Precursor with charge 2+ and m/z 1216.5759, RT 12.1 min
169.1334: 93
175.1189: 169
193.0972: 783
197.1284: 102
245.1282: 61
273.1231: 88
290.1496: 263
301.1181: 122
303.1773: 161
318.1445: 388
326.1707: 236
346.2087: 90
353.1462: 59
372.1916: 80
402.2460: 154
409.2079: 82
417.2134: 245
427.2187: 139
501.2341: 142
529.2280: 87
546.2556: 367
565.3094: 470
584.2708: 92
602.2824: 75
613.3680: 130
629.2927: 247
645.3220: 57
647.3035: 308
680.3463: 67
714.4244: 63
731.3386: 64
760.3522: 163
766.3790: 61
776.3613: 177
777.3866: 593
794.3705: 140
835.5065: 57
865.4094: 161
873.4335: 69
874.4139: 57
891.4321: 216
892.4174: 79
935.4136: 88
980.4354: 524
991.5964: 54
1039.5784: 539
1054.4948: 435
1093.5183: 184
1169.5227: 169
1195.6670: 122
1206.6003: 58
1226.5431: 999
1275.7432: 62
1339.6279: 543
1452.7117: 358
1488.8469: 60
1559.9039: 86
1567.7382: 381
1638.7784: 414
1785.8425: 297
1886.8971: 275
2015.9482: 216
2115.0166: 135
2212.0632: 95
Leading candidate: [Carbamidomethyl]-YPVETFADLLGDYNPDYVQR
Conf.: 75%
Alternatives: another sequence or form (25%)
Assignments: int. PV-CO at 169.1334, y1 at 175.1189, a1 at 193.0972, int. PV at 197.1284, a2 at 290.1496, y2 at 303.1773, b2 at 318.1445, int. PVE at 326.1707, y3 at 402.2460, b3 at 417.2134, int. PVET at 427.2187, b4 at 546.2556, y4 at 565.3094, b5-H2O at 629.2927, int. PVETFA at 645.3220, b5 at 647.3035, a6 at 766.3790, b6-H2O at 776.3613, y6 at 777.3866, b6 at 794.3705, b7 at 865.4094, y7 at 891.4321, b8 at 980.4354, y8 at 1054.4948, b9 at 1093.5183, y9 at 1169.5227, b10 at 1206.6003, y10 at 1226.5431, y11 at 1339.6279, y12 at 1452.7117, y13 at 1567.7382, y14 at 1638.7784, y15 at 1785.8425, y16 at 1886.8971, y17 at 2015.9482, y18 at 2115.0166, y19 at 2212.0632

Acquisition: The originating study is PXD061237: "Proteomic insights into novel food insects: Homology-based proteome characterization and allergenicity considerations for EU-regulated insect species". The sample: material: dried whole insect powder. Enzymatic digestion was performed using trypsin. The instrument was Q Exactive HF.